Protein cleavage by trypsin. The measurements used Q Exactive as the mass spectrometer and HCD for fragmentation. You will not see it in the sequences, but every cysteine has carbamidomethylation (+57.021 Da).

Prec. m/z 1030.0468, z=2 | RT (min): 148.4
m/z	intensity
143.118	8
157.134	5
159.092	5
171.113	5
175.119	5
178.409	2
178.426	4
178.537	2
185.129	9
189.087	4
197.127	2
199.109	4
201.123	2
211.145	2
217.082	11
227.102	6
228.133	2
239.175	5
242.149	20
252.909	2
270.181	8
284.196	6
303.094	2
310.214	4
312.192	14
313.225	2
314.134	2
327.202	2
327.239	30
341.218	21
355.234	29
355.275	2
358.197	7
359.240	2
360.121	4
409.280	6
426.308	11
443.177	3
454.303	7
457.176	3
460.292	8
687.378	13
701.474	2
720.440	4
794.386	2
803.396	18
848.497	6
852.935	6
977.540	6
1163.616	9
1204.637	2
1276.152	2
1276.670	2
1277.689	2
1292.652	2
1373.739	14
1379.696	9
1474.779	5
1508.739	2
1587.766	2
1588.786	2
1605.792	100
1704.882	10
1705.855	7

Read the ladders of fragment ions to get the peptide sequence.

The precursor, m/z 1030.0468 with charge state 2+, has neutral mass 2058.079 Da.

Reading the y ions from the C-terminus, with water plus a proton (19.018) as the start:
y1 175.119: +156.101 = R
y3 359.240: +184.121 = possibly A + L/I
y4 460.292: +101.052 = T
y6 720.440: +260.148 = possibly F + L/I
y7 848.497: +128.057 = Q
y8 977.540: +129.043 = E
y9 1163.616: +186.076 = W
y10 1292.652: +129.036 = E
y11 1379.696: +87.044 = S
y12 1508.739: +129.043 = E
y13 1605.792: +97.053 = P
From: last y ion; to: whole peptide (MH+); difference: 453.29 = an unread stretch

With a proton (1.007) as the starting point, the b ladder from the N-terminus reads:
b2 185.129: +184.122 = possibly A + L/I
b3 242.149: +57.020 = G
b4 355.234: +113.085 = L/I
b5 454.303: +99.069 = V

What the steps support is <184.122>GLVPESEWEQ<260.148>T<184.121>R; they leave the rest open. L is written for L/I.

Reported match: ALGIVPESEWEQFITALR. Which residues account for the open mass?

184.122 = AL (calculated 184.121)
260.148 = FI (calculated 260.152)
184.121 = AL (calculated 184.121)
The whole peptide comes to 2058.079 Da, against 2058.079 measured.

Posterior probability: 99%
Ion assignments:
143.12 internal LG-CO
157.13 a2
159.09 Imm-W
171.11 internal LG
175.12 y1
185.13 b2
189.09 internal ES-CO
197.13 internal VP
199.11 internal PE-CO
217.08 internal ES
227.10 internal PE
242.15 b3
270.18 internal GIV
284.20 internal LGI
310.21 internal IVP
314.13 internal PES
327.24 a4
355.23 b4
359.24 y3
426.31 a5
443.18 internal PESE
454.30 b5
460.29 y4
720.44 y6
794.39 y13-H2O^2
803.40 y13^2
848.50 y7
852.94 y14^2
977.54 y8
1163.62 y9
1292.65 y10
1379.70 y11
1508.74 y12
1587.77 y13-H2O
1605.79 y13